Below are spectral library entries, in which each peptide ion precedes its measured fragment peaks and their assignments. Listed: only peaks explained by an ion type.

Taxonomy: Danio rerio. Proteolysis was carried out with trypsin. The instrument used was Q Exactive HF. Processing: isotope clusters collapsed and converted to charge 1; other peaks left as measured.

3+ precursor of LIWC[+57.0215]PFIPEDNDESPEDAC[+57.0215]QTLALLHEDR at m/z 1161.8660
245.13(46) = internal PF
319.12(44) = internal WC[+57.0215]-28
347.12(70) = internal WC[+57.0215]
358.21(36) = internal PFI
405.16(42) = internal C[+57.0215]PF
413.25(121) = b3
419.19(20) = y3
460.20(35) = internal IWC[+57.0215]
518.24(29) = internal C[+57.0215]PFI
556.25(80) = y4
571.20(40) = internal PEDND
573.29(72) = b4
669.33(70) = y5
782.41(52) = y6
817.41(28) = b6
853.45(85) = y7
966.54(32) = y8
1067.56(26) = y9
1106.98(24) = y19^2
1164.50(18) = y20^2
1268.54(19) = y22-18^2
1355.67(27) = y11
1426.69(69) = y12
1447.65(43) = y25-17^2
1767.83(46) = y15
2537.12(89) = y22-17
2554.11(1000) = y22
2911.29(499) = y25
Confidence in the match: confident, 99%

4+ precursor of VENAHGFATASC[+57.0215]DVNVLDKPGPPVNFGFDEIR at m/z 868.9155
276.07(72) = internal C[+57.0215]D
288.20(77) = y2
363.10(80) = internal SC[+57.0215]D
551.26(57) = b5
736.36(193) = y6
755.35(82) = b7
786.91(175) = y14^2
826.38(191) = b8
883.44(152) = y7
909.42(136) = b9-18
927.43(126) = b9
980.46(168) = b10-18
997.47(119) = y8
998.48(218) = b10
1067.49(142) = b11-18
1085.49(203) = b11
1193.59(60) = y10
1290.65(203) = y11
1342.55(52) = b13-18
1347.66(53) = y12
1360.56(492) = b13
1444.72(942) = y13
1672.76(190) = b16
1687.85(302) = y15
1800.93(1000) = y16
1900.00(259) = y17
2014.04(667) = y18
2113.11(101) = y19
2228.11(90) = y20
2388.17(136) = y21
Confidence in the match: confident, 99%

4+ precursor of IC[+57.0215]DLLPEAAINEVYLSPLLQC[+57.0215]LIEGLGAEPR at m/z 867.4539
242.15(66) = internal LQ
244.09(153) = internal NE
272.17(786) = y2
274.12(149) = b2
298.14(68) = internal PEA
324.23(93) = internal LLP
343.16(74) = internal NEV
369.17(69) = internal PEAA
389.15(415) = b3
401.21(219) = y3
472.25(124) = y4
482.26(61) = internal PEAAI
502.23(550) = b4
529.28(870) = y5
615.32(764) = b5
642.35(190) = y6
699.38(985) = y7
828.42(1000) = y8
941.51(564) = y9
983.50(210) = b9
1015.05(124) = y18^2
1054.58(255) = y10
1055.57(129) = y19-18^2
1214.61(424) = y11
1342.68(281) = y12
1455.75(142) = y13
1665.90(657) = y15
Confidence in the match: confident, 99%

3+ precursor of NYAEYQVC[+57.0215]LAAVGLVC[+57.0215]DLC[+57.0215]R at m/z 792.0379
171.11(77) = internal AV
175.12(85) = y1
185.13(35) = internal LA
201.12(51) = internal DL-28
228.13(45) = internal QV
229.12(49) = internal DL
250.12(141) = a2
278.11(124) = b2
292.13(32) = internal YQ
335.15(45) = y2
349.15(52) = b3
448.23(87) = y3
563.25(65) = y4
723.29(254) = y5
769.31(27) = b6
822.36(346) = y6
868.38(60) = b7
935.44(190) = y7
940.46(38) = y16-17^2
992.47(1000) = y8
1028.42(82) = b8
1091.53(210) = y9
1162.57(212) = y10
1233.60(96) = y11
1283.58(36) = b11
Confidence in the match: confident, 99%